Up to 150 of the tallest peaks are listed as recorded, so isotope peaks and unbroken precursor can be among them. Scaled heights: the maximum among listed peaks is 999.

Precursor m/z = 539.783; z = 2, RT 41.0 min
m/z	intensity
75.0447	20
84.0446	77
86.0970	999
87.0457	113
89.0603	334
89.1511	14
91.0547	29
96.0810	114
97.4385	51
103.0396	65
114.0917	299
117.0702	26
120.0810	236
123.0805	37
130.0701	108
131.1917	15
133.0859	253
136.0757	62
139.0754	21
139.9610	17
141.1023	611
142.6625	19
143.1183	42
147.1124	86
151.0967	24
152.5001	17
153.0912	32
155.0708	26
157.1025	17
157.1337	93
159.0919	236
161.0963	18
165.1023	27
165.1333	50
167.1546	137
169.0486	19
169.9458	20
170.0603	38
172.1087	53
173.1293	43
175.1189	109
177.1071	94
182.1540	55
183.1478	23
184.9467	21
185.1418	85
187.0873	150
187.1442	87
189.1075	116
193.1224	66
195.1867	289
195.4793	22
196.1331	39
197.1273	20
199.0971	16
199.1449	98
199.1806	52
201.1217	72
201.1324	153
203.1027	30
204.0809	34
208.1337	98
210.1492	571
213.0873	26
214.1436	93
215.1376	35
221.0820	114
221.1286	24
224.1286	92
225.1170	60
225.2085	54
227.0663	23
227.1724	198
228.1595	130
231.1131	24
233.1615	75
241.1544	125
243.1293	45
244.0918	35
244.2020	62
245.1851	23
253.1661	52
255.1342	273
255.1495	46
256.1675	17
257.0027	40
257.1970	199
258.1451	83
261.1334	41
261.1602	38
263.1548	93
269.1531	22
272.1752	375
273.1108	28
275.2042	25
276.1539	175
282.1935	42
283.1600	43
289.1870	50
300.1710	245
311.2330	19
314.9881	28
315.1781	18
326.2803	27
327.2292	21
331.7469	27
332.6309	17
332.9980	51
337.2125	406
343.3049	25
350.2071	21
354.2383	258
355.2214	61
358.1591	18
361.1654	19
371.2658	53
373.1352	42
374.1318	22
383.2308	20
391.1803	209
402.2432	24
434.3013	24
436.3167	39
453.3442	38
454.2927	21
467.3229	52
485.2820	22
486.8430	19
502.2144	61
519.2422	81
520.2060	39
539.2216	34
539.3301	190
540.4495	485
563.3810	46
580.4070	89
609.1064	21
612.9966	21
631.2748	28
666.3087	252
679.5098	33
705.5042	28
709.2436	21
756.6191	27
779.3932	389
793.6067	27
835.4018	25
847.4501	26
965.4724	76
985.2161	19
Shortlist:
#1 IWIFQDEK: very strong
Mods: none
Elemental formula: C52H75N11O14
Calculated mass: 1077.5495 Da
Bond coverage: 7 of 7
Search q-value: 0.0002
Protein match: Small ribosomal subunit protein uS3c (rps3, Q6YXK8)
Location: 211-218
Fragment annotation: 86.10 = immonium L/I; 779.39 = y6; 272.18 = a2; 666.31 = y5; 300.17 = b2; 159.09 = immonium W; 120.08 = immonium F; 391.18 = y3; 276.15 = y2; 147.11 = y1; 258.15 = y2-H2O; 519.24 = y4; 84.04 = immonium E-H2O; 965.47 = y7; 502.21 = y4-NH3; 373.14 = int QDE; 520.21 = int FQDE

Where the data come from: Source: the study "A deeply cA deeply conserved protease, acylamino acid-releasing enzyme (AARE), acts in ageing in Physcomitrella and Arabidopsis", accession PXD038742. Sample details: organism: Physcomitrella patens. Digestion: trypsin. The mass spectrometer used for acquisition was Q Exactive.